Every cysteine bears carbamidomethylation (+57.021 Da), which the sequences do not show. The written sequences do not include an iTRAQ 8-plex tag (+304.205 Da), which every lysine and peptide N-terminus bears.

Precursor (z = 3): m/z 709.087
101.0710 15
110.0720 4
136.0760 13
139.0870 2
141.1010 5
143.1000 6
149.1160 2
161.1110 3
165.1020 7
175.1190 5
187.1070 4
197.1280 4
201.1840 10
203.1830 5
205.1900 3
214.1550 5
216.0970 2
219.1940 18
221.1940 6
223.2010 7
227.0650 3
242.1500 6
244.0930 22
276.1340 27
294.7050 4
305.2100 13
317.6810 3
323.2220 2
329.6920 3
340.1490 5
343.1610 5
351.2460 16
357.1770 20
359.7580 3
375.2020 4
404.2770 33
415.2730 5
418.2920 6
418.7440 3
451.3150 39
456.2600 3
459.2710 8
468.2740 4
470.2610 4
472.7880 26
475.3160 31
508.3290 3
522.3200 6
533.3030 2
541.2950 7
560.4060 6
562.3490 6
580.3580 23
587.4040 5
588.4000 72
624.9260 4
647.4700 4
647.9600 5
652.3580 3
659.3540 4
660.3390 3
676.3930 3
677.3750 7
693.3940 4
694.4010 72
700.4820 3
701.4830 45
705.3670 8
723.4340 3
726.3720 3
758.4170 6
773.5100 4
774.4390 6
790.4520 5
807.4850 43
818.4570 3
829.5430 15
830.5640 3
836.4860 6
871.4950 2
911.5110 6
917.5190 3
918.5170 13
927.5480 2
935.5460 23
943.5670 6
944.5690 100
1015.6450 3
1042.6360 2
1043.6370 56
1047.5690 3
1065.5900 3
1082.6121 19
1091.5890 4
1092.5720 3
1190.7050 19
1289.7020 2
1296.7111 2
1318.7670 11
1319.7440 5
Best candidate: VALLQDVFQINEK 0.99
PTMs: only the fixed ones; Cleavages seen: 12 of 12; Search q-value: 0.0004; Protein: Uncharacterized protein (PHATRDRAFT_46281, B7G0P6); Position in protein: 804-816; Neutral mass: 2124.239 Da
Assigned peaks: 944.5690 is b6, 694.4010 is y3, 588.4000 is b3, 1043.6370 is b7, 701.4830 is b4, 807.4850 is y4, 451.3150 is y1, 404.2770 is b1, 475.3160 is b2, 276.1340 is internal FQ, 935.5460 is y5, 580.3580 is y2, 244.0930 is internal QD, 357.1770 is internal LQD, 1082.6121 is y6, 1190.7050 is b8, 829.5430 is b5, 101.0710 is imm(Q), 305.2100 is whole tag, 918.5170 is y5-NH3, 1318.7670 is b9, 459.2710 is y5-H2O²⁺, 677.3750 is y3-NH3, 242.1500 is internal LQ, 560.4060 is a3, 562.3490 is y2-H2O, 790.4520 is y4-NH3, 214.1550 is internal LQ-CO, 343.1610 is internal QDV, 470.2610 is internal LLQD, 468.2740 is y5²⁺, 375.2020 is internal VFQ, 1065.5900 is y6-NH3, 1015.6450 is a7, 676.3930 is y3-H2O, 216.0970 is internal QD-CO, 927.5480 is b6-NH3, 1296.7111 is y8

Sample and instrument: Sampled organism(s): Phaeodactylum tricornutum. Sample details: material: cells. Peptides were generated by digestion with trypsin. The instrument was LTQ Orbitrap Velos.